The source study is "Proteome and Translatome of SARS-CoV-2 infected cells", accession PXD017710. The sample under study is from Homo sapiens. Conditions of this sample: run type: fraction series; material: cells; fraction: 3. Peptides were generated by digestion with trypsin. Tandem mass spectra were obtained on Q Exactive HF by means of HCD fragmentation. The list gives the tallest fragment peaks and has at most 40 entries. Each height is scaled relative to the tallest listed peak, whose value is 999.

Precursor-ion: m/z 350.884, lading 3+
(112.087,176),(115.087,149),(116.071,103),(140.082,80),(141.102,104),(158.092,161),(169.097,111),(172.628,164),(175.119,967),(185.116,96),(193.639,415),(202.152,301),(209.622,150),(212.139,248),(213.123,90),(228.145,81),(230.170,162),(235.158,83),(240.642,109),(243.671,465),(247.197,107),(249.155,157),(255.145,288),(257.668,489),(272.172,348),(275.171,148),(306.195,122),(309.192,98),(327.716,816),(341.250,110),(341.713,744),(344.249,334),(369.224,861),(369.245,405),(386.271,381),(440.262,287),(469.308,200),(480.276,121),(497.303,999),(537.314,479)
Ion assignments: 175.119 [y1], 272.172 [y2], 369.224 [y3], 185.116 [y3++], 440.262 [y4], 537.314 [y5], 386.271 [b1], 193.639 [b1++], 257.668 [b2++], 306.195 [b3++], 341.713 [b4++], 158.092 [y1-NH3], 255.145 [y2-NH3], 497.303 [b2-NH3], 249.155 [b2-NH3++], 141.102 [internal-PA-CO], 169.097 [internal-PA], 112.087 [immonium R-NH3], 230.170 [tag ion]
Best hit: [+229.1629]-RQPAPPR [very high, 99%]
Modified residues: a TMT 6/10/11-plex tag on the N-terminus | Formula: C43[13C]4H80N15[15N]O11 | Calculated mass: 1049.6297 Da | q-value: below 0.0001 | Source protein: Large ribosomal subunit protein eL21 (RPL21, P46778) | Species: Homo sapiens | Order not fixed by the main ion series: none